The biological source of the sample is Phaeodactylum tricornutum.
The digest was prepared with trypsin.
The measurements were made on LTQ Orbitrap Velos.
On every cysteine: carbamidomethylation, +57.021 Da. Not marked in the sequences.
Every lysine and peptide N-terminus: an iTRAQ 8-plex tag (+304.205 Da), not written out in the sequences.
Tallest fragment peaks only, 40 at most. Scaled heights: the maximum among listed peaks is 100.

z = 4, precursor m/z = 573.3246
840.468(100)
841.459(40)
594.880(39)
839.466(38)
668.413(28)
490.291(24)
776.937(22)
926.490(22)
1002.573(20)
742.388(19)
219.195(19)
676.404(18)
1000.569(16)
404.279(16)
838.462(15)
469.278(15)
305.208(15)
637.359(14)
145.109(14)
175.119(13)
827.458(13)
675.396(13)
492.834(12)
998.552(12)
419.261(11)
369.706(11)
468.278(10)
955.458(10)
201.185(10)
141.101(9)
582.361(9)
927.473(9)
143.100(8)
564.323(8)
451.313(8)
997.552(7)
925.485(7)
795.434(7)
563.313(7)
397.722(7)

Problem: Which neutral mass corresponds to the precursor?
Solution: 2289.269 Da, found by subtracting 1.00728 from the m/z and multiplying the difference by 4.

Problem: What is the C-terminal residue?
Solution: The residue is lysine (K).

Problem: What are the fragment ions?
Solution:
| m/z | ion |
|---|---|
| 594.880 | y5^2+ |
| 668.413 | y6^2+ |
| 490.291 | b2 |
| 776.937 | y8^2+ |
| 637.359 | b3 |
| 827.458 | y9^2+ |
| 492.834 | y3^2+ |
| 955.458 | b6 |
| 451.313 | y1 |
| 795.434 | b5 |

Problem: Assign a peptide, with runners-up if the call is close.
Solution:
1. NAFTGCFGFTKK, 99%

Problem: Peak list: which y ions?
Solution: y1, y3, y5, y6, y8 and y9.

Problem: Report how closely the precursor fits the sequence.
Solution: m/z calculated: 573.3250. Resulting error: -0.7 ppm.